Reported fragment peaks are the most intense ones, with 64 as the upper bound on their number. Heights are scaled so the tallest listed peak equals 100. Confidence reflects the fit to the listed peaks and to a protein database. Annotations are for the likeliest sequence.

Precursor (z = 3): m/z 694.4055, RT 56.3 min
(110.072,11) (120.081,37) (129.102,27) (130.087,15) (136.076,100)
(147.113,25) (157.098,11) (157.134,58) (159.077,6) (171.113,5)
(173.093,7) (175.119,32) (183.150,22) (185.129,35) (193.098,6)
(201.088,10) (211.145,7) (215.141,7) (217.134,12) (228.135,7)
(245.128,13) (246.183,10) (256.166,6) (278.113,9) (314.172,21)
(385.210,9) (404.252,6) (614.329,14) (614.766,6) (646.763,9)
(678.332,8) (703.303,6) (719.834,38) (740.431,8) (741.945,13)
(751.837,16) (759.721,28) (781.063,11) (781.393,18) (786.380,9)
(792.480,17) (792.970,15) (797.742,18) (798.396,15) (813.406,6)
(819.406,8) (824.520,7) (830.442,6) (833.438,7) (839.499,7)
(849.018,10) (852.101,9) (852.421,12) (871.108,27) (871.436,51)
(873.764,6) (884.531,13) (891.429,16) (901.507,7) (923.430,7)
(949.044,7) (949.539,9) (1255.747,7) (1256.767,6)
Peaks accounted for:
147.113	y1
246.183	y2
404.252	y4
824.520	y8
1255.747	y11
741.945	y14(2+)
792.480	y15(2+)
849.018	y16(2+)
884.531	y17(2+)
949.044	y18(2+)
185.129	b2
314.172	b3
385.210	b4
839.499	b16(2+)
129.102	y1-H2O
130.087	y1-NH3
157.134	a2
228.135	internal GAV
120.081	immonium F
949.539	y18(2+) isotope
Assignment: ALEALTGAVFQRPPLISAVK
Confidence in the match: 99%
Monoisotopic mass: 2080.2045 Da
Precursor mass error: -4.7 ppm
Intensity explained: 34%
Bonds covered: 10 of 19
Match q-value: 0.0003

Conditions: The protease here was trypsin. Tandem mass spectra were obtained by HCD.